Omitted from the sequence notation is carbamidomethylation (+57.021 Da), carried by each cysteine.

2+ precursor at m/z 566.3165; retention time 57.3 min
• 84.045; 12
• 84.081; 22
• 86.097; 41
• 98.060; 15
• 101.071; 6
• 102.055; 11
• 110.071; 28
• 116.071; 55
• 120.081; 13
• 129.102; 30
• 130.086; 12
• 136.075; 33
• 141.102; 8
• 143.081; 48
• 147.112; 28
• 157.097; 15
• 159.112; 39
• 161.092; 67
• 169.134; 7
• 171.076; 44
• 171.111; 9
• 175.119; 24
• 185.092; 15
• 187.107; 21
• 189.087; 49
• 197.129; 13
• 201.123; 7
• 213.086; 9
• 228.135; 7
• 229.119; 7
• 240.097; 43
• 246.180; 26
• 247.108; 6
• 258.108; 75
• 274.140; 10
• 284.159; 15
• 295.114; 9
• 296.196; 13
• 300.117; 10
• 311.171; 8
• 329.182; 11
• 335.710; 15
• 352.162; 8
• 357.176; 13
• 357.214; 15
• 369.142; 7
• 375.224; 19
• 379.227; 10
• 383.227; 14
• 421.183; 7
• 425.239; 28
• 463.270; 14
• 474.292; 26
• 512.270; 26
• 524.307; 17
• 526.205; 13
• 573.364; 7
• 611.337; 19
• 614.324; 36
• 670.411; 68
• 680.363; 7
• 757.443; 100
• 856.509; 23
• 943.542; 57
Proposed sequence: STSVSPVVEVK (99%)
Calculated monoisotopic mass: 1130.6183 Da
Mass error: +0.1 ppm
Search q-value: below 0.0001
From protein: SH3 domain-binding protein 4 (Sh3bp4, Q921I6)
Location: 370-380
Organism: Mus musculus
Observed mass: 1130.618 Da
Order taken from the database: S1-T2
Ion assignments: {"y1+": 147.112, "y2+": 246.180, "y3+": 375.224, "y4+": 474.292, "y5+": 573.364, "y6+": 670.411, "y6++": 335.710, "y7+": 757.443, "y7++": 379.227, "y8+": 856.509, "y9+": 943.542, "b2+": 189.087, "y1-H2O+": 129.102, "y1-NH3+": 130.086, "y3-H2O+": 357.214, "y9-H2O++": 463.270, "b2-H2O+": 171.076, "b3-H2O+": 258.108, "b4-H2O+": 357.176, "a2+": 161.092, "internal SP-CO": 157.097, "internal SV-CO": 159.112, "internal PV-CO": 169.134, "internal SP": 185.092, "internal SV": 187.107, "internal PV": 197.129, "internal VE-CO": 201.123, "internal VE": 229.119, "internal SVS": 274.140, "internal VSP": 284.159, "internal PVV": 296.196, "internal VSPV": 383.227, "internal PVVE": 425.239, "internal PVVEV": 524.307, "immonium E-H2O": 84.045, "immonium K-NH3": 84.081, "immonium E": 102.055}

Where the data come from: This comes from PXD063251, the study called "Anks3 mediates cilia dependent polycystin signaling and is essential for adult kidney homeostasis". Source organism: Mus musculus. Experimental condition: strain: Pkd1 flox/flox; Pax8rtTA; TetOCre; material: primary kidney cell culture; extract: anti-Anks3 immunoprecipitate, 75 kDa gel band. Digestion was done with trypsin. The instrument in this experiment was Q Exactive Plus.